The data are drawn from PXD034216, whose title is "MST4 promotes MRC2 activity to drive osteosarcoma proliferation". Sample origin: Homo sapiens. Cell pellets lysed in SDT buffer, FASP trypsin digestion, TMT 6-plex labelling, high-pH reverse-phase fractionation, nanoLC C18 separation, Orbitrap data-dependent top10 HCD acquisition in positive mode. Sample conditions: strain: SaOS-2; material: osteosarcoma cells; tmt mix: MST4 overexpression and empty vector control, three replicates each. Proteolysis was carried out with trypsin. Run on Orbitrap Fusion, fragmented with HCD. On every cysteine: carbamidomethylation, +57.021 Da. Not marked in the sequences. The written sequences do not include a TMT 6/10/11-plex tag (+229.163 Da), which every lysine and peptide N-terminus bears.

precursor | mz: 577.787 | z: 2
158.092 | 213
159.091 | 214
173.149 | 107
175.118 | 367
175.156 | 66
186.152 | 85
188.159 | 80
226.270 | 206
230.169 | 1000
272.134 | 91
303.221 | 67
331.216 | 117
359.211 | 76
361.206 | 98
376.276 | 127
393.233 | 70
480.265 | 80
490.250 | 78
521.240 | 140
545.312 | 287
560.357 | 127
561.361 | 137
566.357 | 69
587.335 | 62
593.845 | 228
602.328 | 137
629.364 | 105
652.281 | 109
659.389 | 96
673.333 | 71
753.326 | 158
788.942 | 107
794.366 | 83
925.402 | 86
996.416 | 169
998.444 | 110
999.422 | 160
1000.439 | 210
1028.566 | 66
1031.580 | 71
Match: MCMTLGGR (confidence 0.99)
Calculated monoisotopic mass: 1153.5609 Da
Explained intensity: 38%
Cleavages seen: 5 of 7
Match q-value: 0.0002
Protein match: Mitochondrial inner membrane m-AAA protease component AFG3L2 (AFG3L2, Q9Y4W6)
Organism: Homo sapiens
Precursor neutral mass: 1153.559 Da
Order taken from the database: L5-G7
Peaks accounted for: 175.118 (y1), 794.366 (y7), 361.206 (b1), 521.240 (b2), 652.281 (b3), 753.326 (b4), 158.092 (y1-NH3), 272.134 (y3-NH3), 230.169 (cleaved tag)